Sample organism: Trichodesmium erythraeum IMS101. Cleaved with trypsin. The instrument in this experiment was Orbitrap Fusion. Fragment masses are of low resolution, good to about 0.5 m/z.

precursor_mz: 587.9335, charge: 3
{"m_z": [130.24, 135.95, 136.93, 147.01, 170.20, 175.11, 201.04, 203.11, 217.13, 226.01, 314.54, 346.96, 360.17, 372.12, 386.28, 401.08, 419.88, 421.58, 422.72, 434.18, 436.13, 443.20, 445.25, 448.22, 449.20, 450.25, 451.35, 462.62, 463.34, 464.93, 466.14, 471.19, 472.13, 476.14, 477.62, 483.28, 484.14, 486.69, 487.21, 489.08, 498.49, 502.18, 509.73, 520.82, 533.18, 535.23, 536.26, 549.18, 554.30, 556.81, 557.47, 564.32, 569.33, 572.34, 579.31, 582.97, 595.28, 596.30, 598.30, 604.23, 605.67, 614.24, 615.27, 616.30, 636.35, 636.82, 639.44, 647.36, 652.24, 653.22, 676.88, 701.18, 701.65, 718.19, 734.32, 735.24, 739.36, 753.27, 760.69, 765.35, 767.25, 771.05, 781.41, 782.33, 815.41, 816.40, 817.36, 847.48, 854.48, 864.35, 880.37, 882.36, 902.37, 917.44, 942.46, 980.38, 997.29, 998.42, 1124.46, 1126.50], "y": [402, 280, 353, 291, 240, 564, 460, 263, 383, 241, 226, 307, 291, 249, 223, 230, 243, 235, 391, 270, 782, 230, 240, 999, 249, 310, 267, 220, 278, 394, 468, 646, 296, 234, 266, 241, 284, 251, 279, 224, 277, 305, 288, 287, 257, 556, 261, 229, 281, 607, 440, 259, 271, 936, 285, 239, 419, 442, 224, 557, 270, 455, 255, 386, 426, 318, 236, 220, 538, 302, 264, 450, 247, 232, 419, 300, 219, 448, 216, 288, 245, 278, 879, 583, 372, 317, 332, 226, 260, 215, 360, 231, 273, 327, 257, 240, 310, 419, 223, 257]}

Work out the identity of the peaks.
175.11 → y1 +R
436.13 → y3 +NM[+15.9949]
535.23 → y4 +V
636.35 → y5 +T
765.35 → y6 +E
880.37 → y7 +D
739.36 → y12(2+)
448.22 → b3 +RQY
595.28 → b4 +F
652.24 → b5 +G
781.41 → b6 +E
882.36 → b7 +T
1126.50 → b9 +DE
614.24 → b10(2+) +T
864.35 → b7-H2O
135.95 → imm(Y)
449.20 → b3 isotope
536.26 → y4 isotope
653.22 → b5 isotope

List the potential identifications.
{"RQYFGETDETVNM[+15.9949]R": "confident, 99%"}

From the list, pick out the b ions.
b3, b4, b5, b6, b7, b9 and b10.

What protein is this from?
Triosephosphate isomerase (tpiA, Q115Y7), residues 100 to 113.

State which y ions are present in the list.
y1, y3, y4, y5, y6, y7 and y12.